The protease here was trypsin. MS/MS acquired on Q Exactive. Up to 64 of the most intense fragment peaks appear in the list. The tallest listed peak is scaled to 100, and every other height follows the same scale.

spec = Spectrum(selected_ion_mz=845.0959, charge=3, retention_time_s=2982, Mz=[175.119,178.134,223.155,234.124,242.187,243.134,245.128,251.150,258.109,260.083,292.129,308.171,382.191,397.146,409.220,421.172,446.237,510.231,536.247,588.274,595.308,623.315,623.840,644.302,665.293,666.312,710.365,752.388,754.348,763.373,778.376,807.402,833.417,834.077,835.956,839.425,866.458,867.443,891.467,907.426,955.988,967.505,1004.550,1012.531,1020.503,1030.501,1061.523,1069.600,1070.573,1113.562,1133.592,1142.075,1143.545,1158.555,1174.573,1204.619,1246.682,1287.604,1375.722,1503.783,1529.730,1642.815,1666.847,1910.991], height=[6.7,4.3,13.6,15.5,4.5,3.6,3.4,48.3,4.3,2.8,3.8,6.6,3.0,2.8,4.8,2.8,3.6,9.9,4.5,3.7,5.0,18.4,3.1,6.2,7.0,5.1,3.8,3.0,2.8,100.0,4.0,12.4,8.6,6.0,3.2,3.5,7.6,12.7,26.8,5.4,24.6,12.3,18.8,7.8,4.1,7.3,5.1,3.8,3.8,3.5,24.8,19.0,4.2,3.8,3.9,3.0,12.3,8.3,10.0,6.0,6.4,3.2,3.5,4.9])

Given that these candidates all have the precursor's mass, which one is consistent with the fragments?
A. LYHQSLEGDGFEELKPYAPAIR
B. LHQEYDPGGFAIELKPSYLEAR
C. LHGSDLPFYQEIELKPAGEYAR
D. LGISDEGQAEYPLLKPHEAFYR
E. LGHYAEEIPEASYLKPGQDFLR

C. Tally of matched b and y ions: 1 for A, 3 for B, 29 for C, 2 for D and 3 for E.

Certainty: confident
Matched peaks: 175.12 = y1, 223.16 = a2, 242.19 = internal LK, 243.13 = internal EI, 245.13 = internal PF, 251.15 = b2, 258.11 = internal QE, 292.13 = internal YQ, 308.17 = b3, 382.19 = y7^2+, 397.15 = internal HGSD, 409.22 = y3, 421.17 = internal YQE, 446.24 = y8^2+, 510.23 = b5, 536.25 = internal PFYQ, 623.32 = b6, 623.84 = y11^2+, 644.30 = b11^2+, 665.29 = internal PFYQE, 752.39 = y13^2+, 763.37 = y7, 778.38 = internal PFYQEI, 807.40 = y21^3+, 839.43 = parent-17^3+, 867.44 = b8, 891.47 = y8, 955.99 = y16^2+, 1004.55 = y9, 1012.53 = y17^2+, 1030.50 = b9, 1061.52 = y18-17^2+, 1113.56 = y19^2+, 1133.59 = y10, 1142.08 = y20^2+, 1158.56 = b10, 1246.68 = y11, 1287.60 = b11, 1375.72 = y12, 1503.78 = y13, 1529.73 = b13, 1642.82 = b14, 1666.85 = y14